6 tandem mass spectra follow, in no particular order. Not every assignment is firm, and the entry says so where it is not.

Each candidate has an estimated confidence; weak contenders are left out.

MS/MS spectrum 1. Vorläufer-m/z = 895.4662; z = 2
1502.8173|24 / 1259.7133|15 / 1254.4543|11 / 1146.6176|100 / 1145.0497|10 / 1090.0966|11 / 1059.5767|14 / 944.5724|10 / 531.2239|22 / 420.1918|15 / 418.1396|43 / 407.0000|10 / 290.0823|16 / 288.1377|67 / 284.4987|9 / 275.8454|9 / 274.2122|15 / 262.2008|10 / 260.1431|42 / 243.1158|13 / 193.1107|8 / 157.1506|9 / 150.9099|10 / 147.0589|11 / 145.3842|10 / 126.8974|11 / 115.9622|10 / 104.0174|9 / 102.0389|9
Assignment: not identified

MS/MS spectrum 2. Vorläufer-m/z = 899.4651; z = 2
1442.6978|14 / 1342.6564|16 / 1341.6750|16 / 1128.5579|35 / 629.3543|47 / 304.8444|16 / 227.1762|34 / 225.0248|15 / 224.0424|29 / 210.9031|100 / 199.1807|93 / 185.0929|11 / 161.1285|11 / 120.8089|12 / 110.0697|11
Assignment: LIETGGVQEQNPE(me)ELK - 20%; else LIETGGVQEQNPEE(me)LK - 20%
Fragment assignments (best match): y5 at 629.3543, y9 at 1128.5579, y12 at 1341.6750, b2 at 227.1762, a2 at 199.1807

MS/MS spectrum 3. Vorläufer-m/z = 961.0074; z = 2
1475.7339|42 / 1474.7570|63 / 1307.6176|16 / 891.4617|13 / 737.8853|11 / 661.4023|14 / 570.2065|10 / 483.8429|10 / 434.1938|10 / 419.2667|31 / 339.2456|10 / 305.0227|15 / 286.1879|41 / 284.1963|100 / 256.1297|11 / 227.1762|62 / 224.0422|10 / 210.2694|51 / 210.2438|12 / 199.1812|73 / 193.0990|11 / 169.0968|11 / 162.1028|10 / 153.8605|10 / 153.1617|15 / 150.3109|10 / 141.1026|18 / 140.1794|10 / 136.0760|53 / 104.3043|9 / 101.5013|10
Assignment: LLGYPASTNLDDYVLPR(me) - 40%
Fragment assignments: y2 at 286.1879, y5 at 661.4023, y7 at 891.4617, y13 at 1474.7570, y13^2 at 737.8853, b2 at 227.1762, b3 at 284.1963, a2 at 199.1812, PA-CO internal at 141.1026, PA internal at 169.0968, PAS internal at 256.1297, immonium Y at 136.0760

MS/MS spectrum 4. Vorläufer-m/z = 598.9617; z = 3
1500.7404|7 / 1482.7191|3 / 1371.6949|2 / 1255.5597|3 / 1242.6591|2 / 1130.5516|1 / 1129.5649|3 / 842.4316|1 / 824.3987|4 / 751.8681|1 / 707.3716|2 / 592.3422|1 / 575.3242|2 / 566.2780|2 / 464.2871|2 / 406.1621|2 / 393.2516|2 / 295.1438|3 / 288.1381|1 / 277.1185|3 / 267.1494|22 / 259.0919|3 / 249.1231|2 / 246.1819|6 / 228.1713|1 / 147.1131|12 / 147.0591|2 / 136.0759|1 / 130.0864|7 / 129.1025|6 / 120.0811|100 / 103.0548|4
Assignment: FFEEIC(pam)LLDQAFVK with a sodium ion in place of a proton (+21.982 Da); the site is not settled - 40%
Fragment assignments: y1 at 147.1131, y2 at 246.1819, y3 at 393.2516, y4 at 464.2871, y5 at 592.3422, y7 at 842.4316, y9 at 1129.5649, y10 at 1242.6591, y11 at 1371.6949, y12 at 1500.7404, y13^2 at 824.3987, b2 at 295.1438, y1-H2O at 129.1025, y1-NH3 at 130.0864, y2-H2O at 228.1713, y5-NH3 at 575.3242, y12-H2O at 1482.7191, a2 at 267.1494, FE-CO internal at 249.1231, EE internal at 259.0919, FE internal at 277.1185, IC[+71.0371] internal at 288.1381, FEE internal at 406.1621, immonium F at 120.0811

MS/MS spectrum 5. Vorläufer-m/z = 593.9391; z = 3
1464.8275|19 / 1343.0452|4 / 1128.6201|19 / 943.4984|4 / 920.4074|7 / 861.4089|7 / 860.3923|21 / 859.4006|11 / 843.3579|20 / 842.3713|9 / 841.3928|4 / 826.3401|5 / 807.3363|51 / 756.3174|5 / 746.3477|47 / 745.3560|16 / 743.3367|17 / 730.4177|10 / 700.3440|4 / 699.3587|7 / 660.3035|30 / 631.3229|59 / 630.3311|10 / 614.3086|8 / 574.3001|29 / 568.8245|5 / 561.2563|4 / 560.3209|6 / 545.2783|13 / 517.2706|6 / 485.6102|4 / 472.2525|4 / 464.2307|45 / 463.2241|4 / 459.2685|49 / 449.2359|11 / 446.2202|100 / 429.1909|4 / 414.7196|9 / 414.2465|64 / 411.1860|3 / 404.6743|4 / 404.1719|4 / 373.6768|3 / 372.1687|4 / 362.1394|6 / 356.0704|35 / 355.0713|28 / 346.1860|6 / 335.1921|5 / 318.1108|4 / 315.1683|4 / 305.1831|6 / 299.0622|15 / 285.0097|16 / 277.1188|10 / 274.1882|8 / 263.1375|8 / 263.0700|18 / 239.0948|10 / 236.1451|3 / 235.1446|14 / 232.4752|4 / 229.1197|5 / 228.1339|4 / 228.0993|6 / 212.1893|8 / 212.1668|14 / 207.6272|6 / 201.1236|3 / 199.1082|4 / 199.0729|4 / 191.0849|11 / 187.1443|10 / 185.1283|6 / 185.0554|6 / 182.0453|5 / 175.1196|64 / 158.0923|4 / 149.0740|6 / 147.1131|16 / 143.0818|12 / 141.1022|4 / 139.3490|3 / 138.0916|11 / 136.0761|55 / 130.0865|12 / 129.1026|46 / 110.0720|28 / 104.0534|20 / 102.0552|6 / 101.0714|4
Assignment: KGEMVDM(ox)INN(deam)GNGEVR - 98%
Fragment assignments: y1 at 175.1196, y2 at 274.1882, y5 at 574.3001, y6 at 631.3229, y7 at 746.3477, y7^2 at 373.6768, y8 at 860.3923, b3 at 315.1683, b5 at 545.2783, b6 at 660.3035, b7 at 807.3363, b7^2 at 404.1719, y1-NH3 at 158.0923, y8-H2O at 842.3713, y8-NH3 at 843.3579, GEM internal at 318.1108, VDM(ox) internal at 362.1394, immonium E at 102.0552, immonium M at 104.0534

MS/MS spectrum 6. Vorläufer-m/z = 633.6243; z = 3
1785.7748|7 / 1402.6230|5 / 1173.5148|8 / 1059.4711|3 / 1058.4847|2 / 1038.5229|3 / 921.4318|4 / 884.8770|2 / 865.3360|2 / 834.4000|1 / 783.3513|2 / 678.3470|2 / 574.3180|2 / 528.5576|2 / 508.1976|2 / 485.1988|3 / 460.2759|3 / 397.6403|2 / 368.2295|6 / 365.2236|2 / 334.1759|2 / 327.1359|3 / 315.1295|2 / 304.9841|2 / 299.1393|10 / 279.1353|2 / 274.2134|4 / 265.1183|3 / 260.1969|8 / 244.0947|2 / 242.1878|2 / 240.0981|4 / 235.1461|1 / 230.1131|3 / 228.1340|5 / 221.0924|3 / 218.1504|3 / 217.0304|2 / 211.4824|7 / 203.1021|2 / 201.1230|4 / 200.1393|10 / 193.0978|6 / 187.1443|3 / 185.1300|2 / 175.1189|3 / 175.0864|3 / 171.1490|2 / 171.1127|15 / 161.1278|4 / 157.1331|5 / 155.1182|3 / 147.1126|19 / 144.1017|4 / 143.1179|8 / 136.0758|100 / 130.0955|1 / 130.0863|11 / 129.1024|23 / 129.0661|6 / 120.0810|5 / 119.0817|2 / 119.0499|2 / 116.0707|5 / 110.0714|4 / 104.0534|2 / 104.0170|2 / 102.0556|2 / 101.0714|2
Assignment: IGYYTQDHSEMNGE(me)LK - 85%
Fragment assignments: y1 at 147.1126, y2 at 260.1969, y4 at 460.2759, y5 at 574.3180, y7 at 834.4000, y8 at 921.4318, y9 at 1058.4847, y10 at 1173.5148, y12 at 1402.6230, y13^2 at 783.3513, y15 at 1785.7748, b2 at 171.1127, b3 at 334.1759, y1-H2O at 129.1024, y1-NH3 at 130.0863, y2-H2O at 242.1878, y15-NH3^2 at 884.8770, a2 at 143.1179, GY-CO internal at 193.0978, GY internal at 221.0924, TQ internal at 230.1131, QD internal at 244.0947, YT internal at 265.1183, YY-CO internal at 299.1393, NGE(me) internal at 315.1295, YY internal at 327.1359, GYYT internal at 485.1988, immonium Q at 101.0714, immonium E at 102.0556, immonium M at 104.0534, immonium H at 110.0714, immonium Y at 136.0758

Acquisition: This one is from Bacillus subtilis subsp. subtilis str. 168. The digesting enzyme was trypsin. Instrument used: Q Exactive.